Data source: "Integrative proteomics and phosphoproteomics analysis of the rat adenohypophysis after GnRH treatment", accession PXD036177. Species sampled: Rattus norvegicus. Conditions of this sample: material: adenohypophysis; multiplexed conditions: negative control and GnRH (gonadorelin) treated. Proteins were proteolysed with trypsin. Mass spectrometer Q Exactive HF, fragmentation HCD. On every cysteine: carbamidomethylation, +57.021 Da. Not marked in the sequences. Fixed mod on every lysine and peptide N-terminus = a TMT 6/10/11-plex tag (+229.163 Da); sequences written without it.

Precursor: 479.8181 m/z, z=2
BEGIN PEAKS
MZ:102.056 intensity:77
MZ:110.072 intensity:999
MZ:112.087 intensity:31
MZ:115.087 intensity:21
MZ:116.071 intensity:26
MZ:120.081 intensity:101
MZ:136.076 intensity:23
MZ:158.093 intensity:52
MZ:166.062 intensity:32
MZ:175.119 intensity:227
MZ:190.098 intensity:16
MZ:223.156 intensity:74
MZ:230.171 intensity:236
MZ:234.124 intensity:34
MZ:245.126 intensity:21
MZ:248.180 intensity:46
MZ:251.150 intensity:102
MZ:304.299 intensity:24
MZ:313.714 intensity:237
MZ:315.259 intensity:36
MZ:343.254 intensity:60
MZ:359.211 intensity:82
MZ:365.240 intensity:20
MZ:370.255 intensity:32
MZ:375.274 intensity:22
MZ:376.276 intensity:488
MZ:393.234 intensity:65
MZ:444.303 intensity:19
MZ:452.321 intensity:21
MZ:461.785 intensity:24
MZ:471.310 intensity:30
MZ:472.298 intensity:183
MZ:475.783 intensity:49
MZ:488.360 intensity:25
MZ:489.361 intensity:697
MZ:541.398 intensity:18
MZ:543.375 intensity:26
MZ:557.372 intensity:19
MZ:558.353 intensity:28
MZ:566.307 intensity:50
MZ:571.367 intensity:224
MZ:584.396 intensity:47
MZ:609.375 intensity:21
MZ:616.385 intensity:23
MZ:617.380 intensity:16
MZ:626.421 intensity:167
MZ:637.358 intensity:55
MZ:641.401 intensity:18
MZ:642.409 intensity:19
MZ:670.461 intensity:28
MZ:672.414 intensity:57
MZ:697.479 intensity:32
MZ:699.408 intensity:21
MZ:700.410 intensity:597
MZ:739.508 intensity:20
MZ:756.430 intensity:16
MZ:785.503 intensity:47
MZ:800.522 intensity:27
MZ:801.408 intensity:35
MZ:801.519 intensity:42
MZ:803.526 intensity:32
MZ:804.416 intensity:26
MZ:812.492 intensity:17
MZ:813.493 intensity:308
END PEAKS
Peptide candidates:
* LAGLLSR, 0.90
Theoretical neutral mass: 957.6174 Da; Backbone bonds with an ion: 5 of 6; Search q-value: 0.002; Neutral mass: 957.622 Da
Peak assignments:
BEGIN PEAKS
MZ:102.056 intensity:77 assignment:none
MZ:110.072 intensity:999 assignment:none
MZ:112.087 intensity:31 assignment:R-17 immonium
MZ:115.087 intensity:21 assignment:none
MZ:116.071 intensity:26 assignment:none
MZ:120.081 intensity:101 assignment:none
MZ:136.076 intensity:23 assignment:none
MZ:158.093 intensity:52 assignment:y1-17
MZ:166.062 intensity:32 assignment:none
MZ:175.119 intensity:227 assignment:y1
MZ:190.098 intensity:16 assignment:none
MZ:223.156 intensity:74 assignment:none
MZ:230.171 intensity:236 assignment:cleaved tag
MZ:234.124 intensity:34 assignment:none
MZ:245.126 intensity:21 assignment:y2-17
MZ:248.180 intensity:46 assignment:none
MZ:251.150 intensity:102 assignment:none
MZ:304.299 intensity:24 assignment:none
MZ:313.714 intensity:237 assignment:none
MZ:315.259 intensity:36 assignment:a1
MZ:343.254 intensity:60 assignment:b1
MZ:359.211 intensity:82 assignment:none
MZ:365.240 intensity:20 assignment:none
MZ:370.255 intensity:32 assignment:none
MZ:375.274 intensity:22 assignment:none
MZ:376.276 intensity:488 assignment:none
MZ:393.234 intensity:65 assignment:none
MZ:444.303 intensity:19 assignment:none
MZ:452.321 intensity:21 assignment:none
MZ:461.785 intensity:24 assignment:none
MZ:471.310 intensity:30 assignment:b3
MZ:472.298 intensity:183 assignment:none
MZ:475.783 intensity:49 assignment:none
MZ:488.360 intensity:25 assignment:none
MZ:489.361 intensity:697 assignment:none
MZ:541.398 intensity:18 assignment:none
MZ:543.375 intensity:26 assignment:none
MZ:557.372 intensity:19 assignment:none
MZ:558.353 intensity:28 assignment:none
MZ:566.307 intensity:50 assignment:none
MZ:571.367 intensity:224 assignment:none
MZ:584.396 intensity:47 assignment:b4
MZ:609.375 intensity:21 assignment:none
MZ:616.385 intensity:23 assignment:y6
MZ:617.380 intensity:16 assignment:none
MZ:626.421 intensity:167 assignment:none
MZ:637.358 intensity:55 assignment:none
MZ:641.401 intensity:18 assignment:none
MZ:642.409 intensity:19 assignment:none
MZ:670.461 intensity:28 assignment:none
MZ:672.414 intensity:57 assignment:none
MZ:697.479 intensity:32 assignment:b5
MZ:699.408 intensity:21 assignment:none
MZ:700.410 intensity:597 assignment:none
MZ:739.508 intensity:20 assignment:none
MZ:756.430 intensity:16 assignment:none
MZ:785.503 intensity:47 assignment:none
MZ:800.522 intensity:27 assignment:none
MZ:801.408 intensity:35 assignment:none
MZ:801.519 intensity:42 assignment:none
MZ:803.526 intensity:32 assignment:none
MZ:804.416 intensity:26 assignment:none
MZ:812.492 intensity:17 assignment:none
MZ:813.493 intensity:308 assignment:none
END PEAKS